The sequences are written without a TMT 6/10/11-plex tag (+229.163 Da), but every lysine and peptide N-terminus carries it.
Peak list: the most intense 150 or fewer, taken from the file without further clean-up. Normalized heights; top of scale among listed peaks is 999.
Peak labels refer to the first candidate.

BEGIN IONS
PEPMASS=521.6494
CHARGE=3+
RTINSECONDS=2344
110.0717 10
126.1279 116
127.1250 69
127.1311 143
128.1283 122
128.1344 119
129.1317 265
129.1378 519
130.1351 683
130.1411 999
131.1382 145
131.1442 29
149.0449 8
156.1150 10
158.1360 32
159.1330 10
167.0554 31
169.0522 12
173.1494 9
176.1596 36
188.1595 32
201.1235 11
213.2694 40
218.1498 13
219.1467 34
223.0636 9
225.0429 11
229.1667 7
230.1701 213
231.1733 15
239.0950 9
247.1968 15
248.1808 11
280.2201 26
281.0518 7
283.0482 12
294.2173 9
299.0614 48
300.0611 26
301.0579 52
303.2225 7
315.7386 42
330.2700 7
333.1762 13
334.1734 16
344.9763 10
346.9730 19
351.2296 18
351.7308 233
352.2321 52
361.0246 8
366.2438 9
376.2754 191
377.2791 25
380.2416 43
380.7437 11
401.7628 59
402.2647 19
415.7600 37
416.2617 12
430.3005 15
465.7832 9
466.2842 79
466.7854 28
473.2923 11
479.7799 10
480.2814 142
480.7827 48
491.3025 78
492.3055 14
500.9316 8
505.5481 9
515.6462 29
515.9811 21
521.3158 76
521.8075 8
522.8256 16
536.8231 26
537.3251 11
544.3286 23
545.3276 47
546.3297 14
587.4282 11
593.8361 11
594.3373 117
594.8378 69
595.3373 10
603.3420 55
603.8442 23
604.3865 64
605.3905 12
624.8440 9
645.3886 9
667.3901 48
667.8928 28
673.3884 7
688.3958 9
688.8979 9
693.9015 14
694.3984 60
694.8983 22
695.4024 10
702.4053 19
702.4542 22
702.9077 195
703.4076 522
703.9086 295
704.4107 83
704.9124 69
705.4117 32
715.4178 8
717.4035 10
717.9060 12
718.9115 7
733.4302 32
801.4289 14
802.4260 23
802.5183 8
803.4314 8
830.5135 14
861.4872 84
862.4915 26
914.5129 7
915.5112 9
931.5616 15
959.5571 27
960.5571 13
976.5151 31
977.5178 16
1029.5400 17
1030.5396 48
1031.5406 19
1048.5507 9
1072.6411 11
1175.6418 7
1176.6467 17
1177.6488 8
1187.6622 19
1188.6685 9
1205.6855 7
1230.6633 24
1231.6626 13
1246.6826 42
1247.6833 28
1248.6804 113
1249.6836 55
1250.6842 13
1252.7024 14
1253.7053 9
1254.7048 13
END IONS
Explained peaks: 126.1279 reporter, 127.1250 reporter, 127.1311 reporter, 128.1283 reporter, 128.1344 reporter, 129.1317 reporter, 129.1378 reporter, 130.1351 reporter, 130.1411 reporter, 131.1382 reporter, 131.1442 reporter, 230.1701 tag ion, 231.1733 tag ion M+1, 294.2173 b1++, 351.7308 b2++, 352.2321 b2++ M+1, 376.2754 y1+, 377.2791 y1+ M+1, 380.2416 b3++, 380.7437 b3++ M+1, 415.7600 b4++, 416.2617 b4++ M+1, 473.2923 y2-H2O+, 480.2814 b5++, 480.7827 b5++ M+1, 491.3025 y2+, 492.3055 y2+ M+1, 515.6462 precursor-H2O+++, 515.9811 precursor-H2O+++ M+1, 536.8231 b6++, 537.3251 b6++ M+1, 587.4282 b1+, 594.3373 b7++, 594.8378 b7++ M+1, 595.3373 b7++ M+2, 604.3865 y3+, 605.3905 y3+ M+1, 702.4542 b2+, 715.4178 y4-H2O+, 733.4302 y4+, 802.5183 a4+, 830.5135 b4+, 861.4872 y6+, 862.4915 y6+ M+1, 931.5616 a5+, 959.5571 b5+, 960.5571 b5+ M+1, 976.5151 y7+, 977.5178 y7+ M+1, 1072.6411 b6+, 1187.6622 b7+, 1188.6685 b7+ M+1
Call: KDGAEIDK [99%]
Modifications: only the fixed ones
Theoretical neutral mass: 1561.9284 Da
Explained intensity: 61%
Measured neutral mass: 1561.926 Da
Stretches of unproven order: none

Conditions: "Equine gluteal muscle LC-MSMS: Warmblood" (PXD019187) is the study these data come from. Organism of origin: Equus caballus. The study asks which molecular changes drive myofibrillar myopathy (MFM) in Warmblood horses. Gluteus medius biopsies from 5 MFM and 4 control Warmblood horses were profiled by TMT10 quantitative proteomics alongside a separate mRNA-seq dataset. Conditions of this sample: strain: Warmblood; material: gluteus medius muscle; mixed groups: myofibrillar myopathy and control horses in one TMT10 set; extract: RIPA buffer protein extract, tryptic peptides. Proteolysis was carried out with trypsin. MS instrument: Q Exactive HF.